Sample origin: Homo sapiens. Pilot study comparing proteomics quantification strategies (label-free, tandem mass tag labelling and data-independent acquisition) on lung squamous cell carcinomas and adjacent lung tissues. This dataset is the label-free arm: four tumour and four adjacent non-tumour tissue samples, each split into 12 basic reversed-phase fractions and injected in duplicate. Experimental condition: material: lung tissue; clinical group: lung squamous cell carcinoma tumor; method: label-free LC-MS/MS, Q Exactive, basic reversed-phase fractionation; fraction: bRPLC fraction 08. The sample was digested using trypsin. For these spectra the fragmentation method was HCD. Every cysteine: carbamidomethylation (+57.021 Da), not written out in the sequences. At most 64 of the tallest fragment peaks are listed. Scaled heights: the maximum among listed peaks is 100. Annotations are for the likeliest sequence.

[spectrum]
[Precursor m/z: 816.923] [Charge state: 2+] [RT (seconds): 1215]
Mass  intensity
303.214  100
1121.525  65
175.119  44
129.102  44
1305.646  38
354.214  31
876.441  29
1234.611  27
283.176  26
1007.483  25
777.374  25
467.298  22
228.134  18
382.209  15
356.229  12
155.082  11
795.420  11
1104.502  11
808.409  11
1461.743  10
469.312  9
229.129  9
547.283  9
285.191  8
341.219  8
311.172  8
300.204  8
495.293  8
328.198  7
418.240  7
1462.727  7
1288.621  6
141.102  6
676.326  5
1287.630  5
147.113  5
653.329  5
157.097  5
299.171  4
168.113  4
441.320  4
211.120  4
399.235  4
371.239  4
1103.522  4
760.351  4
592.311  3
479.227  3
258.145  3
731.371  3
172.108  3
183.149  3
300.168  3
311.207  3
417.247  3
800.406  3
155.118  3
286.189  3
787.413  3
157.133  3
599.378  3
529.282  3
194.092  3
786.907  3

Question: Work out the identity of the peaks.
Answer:
ion	m/z
y1 +R	175.119
y2 +K	303.214
y3 +D	418.240
y4 +E	547.283
y5 +E	676.326
y6 +T	777.374
y7 +V	876.441
y8 +M	1007.483
y9 +N	1121.525
y10 +I	1234.611
y11 +A	1305.646
y11^2	653.329
y13 +GV	1461.743
y13^2	731.371
b1 +[+43.0058]-K	172.108
b2 +G	229.129
b3 +V	328.198
b4 +A	399.235
y2-17	286.189
y6-17	760.351
y9-18	1103.522
y9-17	1104.502
y11-18	1287.630
y11-17	1288.621
b2-18	211.120
b3-17	311.172
b4-17	382.209
b5-17	495.293
a3	300.204
a4	371.239
precursor-17^2	808.409
int. GV-28	129.102
int. GV	157.097
int. IN	228.134
int. AIN	299.171
int. GVAI	341.219

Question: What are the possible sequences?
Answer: [+43.0058]-KGVAINMVTEEDKR
Confidence in the match: near certain
Other candidates: none found

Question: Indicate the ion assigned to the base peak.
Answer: Peak at m/z 303.214, assigned y2: the last 2 residues (KR), charge 1+.

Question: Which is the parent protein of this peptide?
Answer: Eukaryotic initiation factor 4A-I (EIF4A1, P60842), residues 369 to 382.